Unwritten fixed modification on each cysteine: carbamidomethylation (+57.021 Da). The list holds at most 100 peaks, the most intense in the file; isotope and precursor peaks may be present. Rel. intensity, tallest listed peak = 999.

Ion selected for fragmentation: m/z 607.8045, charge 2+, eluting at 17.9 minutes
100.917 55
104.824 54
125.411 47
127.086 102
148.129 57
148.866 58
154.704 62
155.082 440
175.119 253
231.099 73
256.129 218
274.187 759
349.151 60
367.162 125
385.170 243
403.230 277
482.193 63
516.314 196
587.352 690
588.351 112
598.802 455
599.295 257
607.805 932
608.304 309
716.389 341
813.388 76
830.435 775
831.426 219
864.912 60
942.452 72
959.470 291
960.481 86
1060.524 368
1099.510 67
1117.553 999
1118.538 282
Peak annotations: 175.119 is y1 +R | 274.187 is y2 +V | 403.230 is y3 +E | 516.314 is y4 +I | 587.352 is y5 +A | 716.389 is y6 +E | 830.435 is y7 +N | 959.470 is y8 +E | 1060.524 is y9 +T | 1117.553 is y10 +G | 155.082 is b2 +PG | 256.129 is b3 +T | 385.170 is b4 +E | 942.452 is y8-NH3 | 367.162 is b4-H2O | 482.193 is b5-NH3 | 127.086 is a2 | 598.802 is prec-H2O^2+ | 599.295 is prec-NH3^2+ | 607.805 is prec^2+ | 231.099 is internal TE | 588.351 is y5 iso1 | 608.304 is prec^2+ iso1 | 960.481 is y8 iso1
Suggested sequence: PGTENEAIEVR
Chance of being right: 99%
Elemental formula: C50H83N15O20; Theoretical neutral mass: 1213.5939 Da; Matched intensity: 88%; Taxon: Periplaneta americana; Neutral mass: 1213.594 Da; Cleavage: one end was not made by the enzyme; Order not fixed by the main ion series: none

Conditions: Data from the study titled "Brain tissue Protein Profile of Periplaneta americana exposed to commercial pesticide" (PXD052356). The sample under study is from Periplaneta americana. Proteome of brain tissue from American cockroaches killed by exposure to a commercial pesticide (Laxman Rekha) was profiled to identify proteins expressed under pesticide stress. A single pooled brain lysate from treated insects was analysed. Experimental condition: material: brain tissue; treatment: commercial pesticide (Laxman Rekha). Proteolysis was carried out with trypsin. Note that the data were acquired on Q Exactive with HCD fragmentation.